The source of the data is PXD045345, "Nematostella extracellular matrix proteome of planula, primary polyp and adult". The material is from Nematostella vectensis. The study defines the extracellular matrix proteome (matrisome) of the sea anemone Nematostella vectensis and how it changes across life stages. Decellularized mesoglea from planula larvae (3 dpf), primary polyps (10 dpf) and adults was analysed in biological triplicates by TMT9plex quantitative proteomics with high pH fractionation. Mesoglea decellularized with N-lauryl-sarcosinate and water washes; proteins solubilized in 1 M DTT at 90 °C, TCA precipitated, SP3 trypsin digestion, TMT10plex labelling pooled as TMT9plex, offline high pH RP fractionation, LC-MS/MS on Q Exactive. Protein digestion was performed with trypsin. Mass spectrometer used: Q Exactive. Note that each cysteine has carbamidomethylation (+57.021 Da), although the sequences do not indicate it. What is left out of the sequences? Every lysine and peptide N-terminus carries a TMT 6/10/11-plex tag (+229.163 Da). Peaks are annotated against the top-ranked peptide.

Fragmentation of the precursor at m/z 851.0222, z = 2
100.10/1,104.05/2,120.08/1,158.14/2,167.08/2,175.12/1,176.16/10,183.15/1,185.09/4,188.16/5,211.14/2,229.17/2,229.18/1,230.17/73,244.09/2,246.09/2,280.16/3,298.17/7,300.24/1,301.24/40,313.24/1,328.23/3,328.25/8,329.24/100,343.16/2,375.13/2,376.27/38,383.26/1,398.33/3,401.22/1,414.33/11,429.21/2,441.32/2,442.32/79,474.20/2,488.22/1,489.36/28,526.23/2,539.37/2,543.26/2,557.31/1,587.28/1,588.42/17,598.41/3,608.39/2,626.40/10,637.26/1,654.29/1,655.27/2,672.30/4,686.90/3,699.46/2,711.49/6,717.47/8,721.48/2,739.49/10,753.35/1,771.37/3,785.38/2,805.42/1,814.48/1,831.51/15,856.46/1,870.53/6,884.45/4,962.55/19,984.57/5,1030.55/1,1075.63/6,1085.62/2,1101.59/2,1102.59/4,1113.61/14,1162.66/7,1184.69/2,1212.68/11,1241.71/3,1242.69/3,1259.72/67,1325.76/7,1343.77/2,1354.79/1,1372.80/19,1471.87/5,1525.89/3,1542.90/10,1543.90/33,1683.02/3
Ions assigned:
- 104.05: M immonium
- 167.08: int(PS-H2O)
- 183.15: int(LP-CO)
- 185.09: int(PS)
- 211.14: int(LP)
- 230.17: intact tag
- 244.09: int(NE)
- 246.09: int(MN)
- 280.16: int(LPS-H2O)
- 298.17: int(LPS)
- 301.24: a1
- 329.24: b1
- 343.16: int(NEV)
- 375.13: int(MNE)
- 376.27: y1
- 414.33: a2
- 429.21: int(PSIM)
- 442.32: b2
- 474.20: int(MNEV)
- 488.22: int(IMNE)
- 489.36: y2
- 539.37: b3
- 543.26: int(PSIMN)
- 588.42: y3
- 598.41: a4
- 608.39: b4-H2O
- 626.40: b4
- 672.30: int(PSIMNE)
- 686.90: y10++
- 699.46: y4-H2O
- 711.49: a5
- 717.47: y4
- 721.48: b5-H2O
- 739.49: b5
- 814.48: y5-NH3
- 831.51: y5
- 870.53: b6
- 962.55: y6
- 984.57: b7
- 1075.63: y7
- 1085.62: a8
- 1113.61: b8
- 1162.66: y8
- 1184.69: a9
- 1212.68: b9
- 1241.71: y9-H2O
- 1242.69: y9-NH3
- 1259.72: y9
- 1325.76: b10
- 1354.79: y10-H2O
- 1372.80: y10
Putative IDs:
#1 VLPSIMNEVLK [99%]
Elemental formula: C72[13C]8H139N15[15N]2O20S; Calculated monoisotopic mass: 1700.0312 Da; Matched intensity: 84%; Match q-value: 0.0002; From protein: Prohibitin (NEMVEDRAFT_v1g242223, A7S1L7); Location: 131-141; Precursor neutral mass: 1700.030 Da; Residues whose order the peaks leave open: none